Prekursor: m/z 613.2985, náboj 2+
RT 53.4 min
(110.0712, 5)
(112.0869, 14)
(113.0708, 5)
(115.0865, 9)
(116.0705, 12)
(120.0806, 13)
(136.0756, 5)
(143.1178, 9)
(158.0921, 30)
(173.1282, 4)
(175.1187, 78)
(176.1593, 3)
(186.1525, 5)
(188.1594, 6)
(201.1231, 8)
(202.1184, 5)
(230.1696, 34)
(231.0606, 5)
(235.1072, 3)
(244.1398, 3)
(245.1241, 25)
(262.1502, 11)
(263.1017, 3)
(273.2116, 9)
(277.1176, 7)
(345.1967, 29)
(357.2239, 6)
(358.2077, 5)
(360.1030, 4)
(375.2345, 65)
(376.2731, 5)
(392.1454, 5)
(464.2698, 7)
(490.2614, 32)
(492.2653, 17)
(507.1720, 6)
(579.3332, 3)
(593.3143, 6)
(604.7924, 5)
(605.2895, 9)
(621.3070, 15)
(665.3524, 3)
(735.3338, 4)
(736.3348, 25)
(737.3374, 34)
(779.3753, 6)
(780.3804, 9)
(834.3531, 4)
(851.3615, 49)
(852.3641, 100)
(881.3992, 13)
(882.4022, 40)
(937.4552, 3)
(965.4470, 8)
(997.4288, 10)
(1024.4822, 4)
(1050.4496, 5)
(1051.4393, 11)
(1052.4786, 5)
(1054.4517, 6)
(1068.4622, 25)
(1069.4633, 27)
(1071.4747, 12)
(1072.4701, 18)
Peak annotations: 112.0869 -> imm. R-NH3; 120.0806 -> imm. F; 158.0921 -> y1-NH3; 173.1282 -> int. LS-CO; 175.1187 -> y1; 201.1231 -> int. LS; 230.1696 -> cleaved tag; 231.0606 -> int. DD; 244.1398 -> y2-H2O; 245.1241 -> y2-NH3; 262.1502 -> y2; 277.1176 -> int. FE; 345.1967 -> b1; 357.2239 -> y3-H2O; 358.2077 -> y3-NH3; 360.1030 -> int. EDD; 375.2345 -> y3; 392.1454 -> int. FED; 464.2698 -> a2; 490.2614 -> y4; 492.2653 -> b2; 507.1720 -> int. FEDD; 593.3143 -> a3; 605.2895 -> y5; 621.3070 -> b3; 736.3348 -> b4; 851.3615 -> b5; 881.3992 -> y7
Candidates:
- [TMT6plex]-DFEDDLSR | 0.99
Modifications: a TMT 6/10/11-plex tag on the N-terminus; Molecular formula: C49[13C]4H81N12[15N]O20; Monoisotopic mass: 1224.5825 Da; Precursor mass error: -0.1 ppm; Matched intensity: 55%; Bond coverage: 7 of 7; Source protein: Eukaryotic translation initiation factor 3 subunit C (eIF3c, A1ZAX1); Neutral mass: 1224.582 Da; Order taken from the database: none

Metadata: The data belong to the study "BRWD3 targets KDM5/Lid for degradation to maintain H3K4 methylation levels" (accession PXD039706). Organism: Drosophila melanogaster. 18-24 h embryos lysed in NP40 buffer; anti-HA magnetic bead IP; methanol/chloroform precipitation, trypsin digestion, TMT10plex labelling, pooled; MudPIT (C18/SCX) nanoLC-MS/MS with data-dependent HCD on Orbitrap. Conditions of this sample: material: embryos; time: 18-24 h after egg laying; extract: anti-HA immunoprecipitation; mixed conditions: BRWD3-HA IP and Oregon-R control IP, 3 replicates each. Proteolysis: trypsin. MS/MS on Orbitrap Fusion, fragmentation by HCD.